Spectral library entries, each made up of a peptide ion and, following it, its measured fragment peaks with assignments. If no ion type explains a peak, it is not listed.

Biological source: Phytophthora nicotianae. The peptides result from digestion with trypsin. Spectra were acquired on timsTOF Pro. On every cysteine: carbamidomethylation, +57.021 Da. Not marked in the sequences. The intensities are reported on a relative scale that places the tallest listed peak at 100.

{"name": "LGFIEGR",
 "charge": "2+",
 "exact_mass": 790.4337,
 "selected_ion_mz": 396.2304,
 "mz_array": [232.142,361.184,474.269,621.338,661.339,678.360],
 "intensity_array": [2,9,21,24,1,100],
 "label": ["y2","y3","y4","y5","y6-NH3","y6"]}
Match probability: 0.90